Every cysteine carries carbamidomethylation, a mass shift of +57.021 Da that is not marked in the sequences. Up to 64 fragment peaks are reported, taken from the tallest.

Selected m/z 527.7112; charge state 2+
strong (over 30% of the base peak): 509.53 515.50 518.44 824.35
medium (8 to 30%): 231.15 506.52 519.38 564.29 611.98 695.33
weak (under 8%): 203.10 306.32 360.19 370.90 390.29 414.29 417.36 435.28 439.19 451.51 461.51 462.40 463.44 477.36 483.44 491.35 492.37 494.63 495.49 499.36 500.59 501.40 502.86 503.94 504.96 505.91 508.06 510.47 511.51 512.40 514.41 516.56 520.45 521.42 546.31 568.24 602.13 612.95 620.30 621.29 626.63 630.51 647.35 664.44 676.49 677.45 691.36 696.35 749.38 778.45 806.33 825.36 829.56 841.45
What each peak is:
203.10 a2
231.15 b2
306.32 y2
360.19 b3
435.28 y3
518.44 p-H2O^2
546.31 y4-H2O
564.29 y4
620.30 b5
695.33 y5
696.35 y5 13C
749.38 b6
806.33 y6-H2O
824.35 y6
825.36 y6 13C
Peptide candidates:
#1 TEEMEEMR: almost certain
Mods: none
Theoretical neutral mass: 1053.4107 Da
Precursor mass error: -2.7 ppm
Bonds covered: 5 of 7
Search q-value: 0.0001
From protein: Paramyosin (CGI_10001653, K1QTC1)
Organism: Magallana gigas
Observed mass: 1053.408 Da

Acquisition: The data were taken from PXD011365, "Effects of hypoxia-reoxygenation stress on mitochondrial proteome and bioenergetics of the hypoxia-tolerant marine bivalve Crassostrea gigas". Origin (species): Magallana gigas. Sample conditions: material: gill mitochondria; extract: phosphoprotein-enriched mitochondrial proteins. Proteins were cut into peptides with trypsin. Expect fragment mass errors of up to 0.5 m/z.